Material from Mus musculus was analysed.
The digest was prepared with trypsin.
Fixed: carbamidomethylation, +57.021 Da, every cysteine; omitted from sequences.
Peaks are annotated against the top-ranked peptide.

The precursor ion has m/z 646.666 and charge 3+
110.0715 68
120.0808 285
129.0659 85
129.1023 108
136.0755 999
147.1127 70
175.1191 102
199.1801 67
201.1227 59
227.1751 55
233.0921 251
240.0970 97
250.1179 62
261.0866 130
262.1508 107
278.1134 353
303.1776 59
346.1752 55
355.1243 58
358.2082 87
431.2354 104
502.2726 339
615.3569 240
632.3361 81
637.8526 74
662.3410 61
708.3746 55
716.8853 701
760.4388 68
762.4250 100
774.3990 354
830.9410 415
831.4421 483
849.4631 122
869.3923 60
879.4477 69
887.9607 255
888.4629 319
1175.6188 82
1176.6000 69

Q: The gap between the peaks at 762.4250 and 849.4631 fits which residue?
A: Gap: 87.0381 | Match: serine (S) | Residue mass: 87.0320

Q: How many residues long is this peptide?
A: It contains 17 residues.

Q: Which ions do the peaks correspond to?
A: 175.1191 = y1 +R | 303.1776 = y3 +AG | 431.2354 = y4 +Q | 502.2726 = y5 +A | 615.3569 = y6 +L | 762.4250 = y7 +F | 849.4631 = y8 +S | 1175.6188 = y11 +PTQ | 716.8853 = y13 2+ +TR | 774.3990 = y14 2+ +D | 830.9410 = y15 2+ +L | 887.9607 = y16 2+ +N | 278.1134 = b2 +YN | 831.4421 = y8-H2O | 708.3746 = y13-NH3 2+ | 879.4477 = y16-NH3 2+ | 261.0866 = b2-NH3 | 250.1179 = a2 | 129.0659 = int. AG | 120.0808 = F immonium | 136.0755 = Y immonium | 888.4629 = y16 2+ iso1

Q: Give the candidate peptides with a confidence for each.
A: YNLDTRPTQSFLAQAGR (prob. 0.99)

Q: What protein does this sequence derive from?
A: Integrin alpha-L (Itgal, P24063), residues 24 to 40.